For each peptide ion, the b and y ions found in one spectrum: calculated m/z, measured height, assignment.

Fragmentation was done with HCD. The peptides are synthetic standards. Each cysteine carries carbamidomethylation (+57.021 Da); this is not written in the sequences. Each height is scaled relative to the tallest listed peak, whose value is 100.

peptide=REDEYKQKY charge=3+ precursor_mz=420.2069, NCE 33
182.081 34 y_1
283.668 3 y_4++
286.151 11 b_2
310.176 13 y_2
365.200 17 y_5++
401.178 100 b_3
438.235 8 y_3
475.222 16 b_7++
530.221 97 b_4
539.270 11 b_8++
566.330 18 y_4
693.284 27 b_5
729.393 3 y_5
821.379 43 b_6
949.437 10 b_7

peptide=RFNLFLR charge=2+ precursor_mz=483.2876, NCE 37
175.119 100 y_1
266.156 1 b_4++
288.203 8 y_2
304.177 4 b_2
339.690 2 b_5++
418.220 22 b_3
435.271 9 y_3
531.304 57 b_4
548.355 12 y_4
662.398 32 y_5
678.372 57 b_5
791.456 18 b_6
809.467 51 y_6

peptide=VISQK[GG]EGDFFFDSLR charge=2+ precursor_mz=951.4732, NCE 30
175.119 19 y_1
213.160 26 b_2
288.203 5 y_2
300.192 5 b_3
375.235 38 y_3
428.250 5 b_4
490.262 23 y_4
637.330 24 y_5
670.388 16 b_5
737.852 33 y_11++
784.399 41 y_6
799.431 8 b_6
801.881 10 y_12++
845.397 55 y_13++
931.467 50 y_7
1046.494 22 y_8
1103.516 100 y_9
1232.558 91 y_10
1474.696 29 y_11
1689.787 11 y_13

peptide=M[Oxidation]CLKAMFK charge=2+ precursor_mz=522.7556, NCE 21
147.113 100 y_1
294.181 66 y_2
308.073 47 b_2
421.157 41 b_3
425.222 16 y_3
449.238 12 y_7++
449.703 12 b_7++
496.259 41 y_4
549.252 16 b_4
620.289 12 b_5
624.354 34 y_5
737.438 62 y_6
751.330 50 b_6
897.469 22 y_7
898.398 75 b_7

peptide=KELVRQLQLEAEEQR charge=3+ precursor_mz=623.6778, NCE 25
303.178 24 y_2
432.220 5 y_3
434.274 5 b_7++
498.303 33 b_8++
554.846 24 b_9++
561.263 10 y_4
619.367 29 b_10++
632.300 24 y_5
654.885 10 b_11++
700.368 10 y_11++
719.407 10 b_12++
749.902 14 y_12++
761.342 24 y_6
783.928 19 b_13++
806.444 57 y_13++
870.966 100 y_14++
874.427 19 y_7

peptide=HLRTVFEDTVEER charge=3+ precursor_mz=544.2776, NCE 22
175.119 14 y_1
304.162 74 y_2
377.722 41 b_6++
433.204 29 y_3
442.243 82 b_7++
499.756 88 b_8++
532.273 41 y_4
550.280 49 b_9++
599.814 29 b_10++
633.320 50 y_5
664.336 100 b_11++
690.841 52 y_11++
747.383 50 y_12++
748.347 65 y_6
754.436 11 b_6
877.390 23 y_7

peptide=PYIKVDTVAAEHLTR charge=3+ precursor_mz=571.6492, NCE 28
175.119 22 y_1
261.123 95 b_2
263.658 30 y_4++
276.167 19 y_2
328.180 8 y_5++
358.703 5 b_6++
363.698 24 y_6++
374.207 24 b_3
389.251 27 y_3
399.217 46 y_7++
409.226 8 b_7++
448.751 8 y_8++
458.761 11 b_8++
494.279 14 b_9++
499.275 14 y_9++
502.302 11 b_4
526.310 54 y_4
529.798 5 b_10++
556.788 22 y_10++
594.319 3 b_11++
601.371 8 b_5
606.323 49 y_11++
655.352 38 y_5
662.848 11 b_12++
670.370 100 y_12++
716.398 11 b_6
719.390 8 b_13++
726.389 57 y_6
726.912 78 y_13++
797.426 78 y_7
808.444 24 y_14++
817.445 14 b_7
896.495 14 y_8
916.514 11 b_8
987.551 8 b_9
997.543 11 y_9
1058.588 5 b_10
1112.569 11 y_10
1187.631 8 b_11
1211.638 11 y_11

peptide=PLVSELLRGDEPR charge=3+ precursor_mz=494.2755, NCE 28
211.144 21 b_2
272.172 25 y_2
310.213 3 b_3
401.214 5 y_3
478.270 3 y_8++
540.806 2 b_10++
542.791 2 y_9++
573.263 1 y_5
586.307 32 y_10++
605.327 5 b_11++
635.841 100 y_11++
692.383 44 y_12++

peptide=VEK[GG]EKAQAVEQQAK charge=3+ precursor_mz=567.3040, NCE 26
147.113 8 y_1
218.150 8 y_2
229.118 43 b_2
346.208 4 y_3
351.693 18 y_6++
364.701 6 b_5++
387.211 5 y_7++
400.219 17 b_6++
451.241 13 y_8++
464.248 49 b_7++
474.267 20 y_4
499.767 60 b_8++
549.301 33 b_9++
603.310 92 y_5
613.822 10 b_10++
702.378 92 y_6
728.394 19 b_5
736.397 99 y_12++
741.881 7 b_12++
773.415 100 y_7
777.400 6 b_13++
799.431 29 b_6
800.918 60 y_13++
901.474 14 y_8
927.489 7 b_7
972.511 7 y_9
998.527 17 b_8

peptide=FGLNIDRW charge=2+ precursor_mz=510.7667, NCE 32
205.097 43 y_1
318.181 5 b_3
361.198 20 y_2
408.722 2 y_6++
432.224 5 b_4
476.225 33 y_3
589.309 42 y_4
703.352 100 y_5
816.436 31 y_6
873.458 75 y_7

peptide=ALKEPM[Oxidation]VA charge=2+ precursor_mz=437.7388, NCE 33
185.128 43 b_2
189.123 35 y_2
270.163 24 b_5++
313.223 18 b_3
336.159 11 y_3
343.681 44 b_6++
433.212 100 y_4
442.266 79 b_4
539.319 62 b_5
686.354 70 b_6
690.349 60 y_6
803.433 10 y_7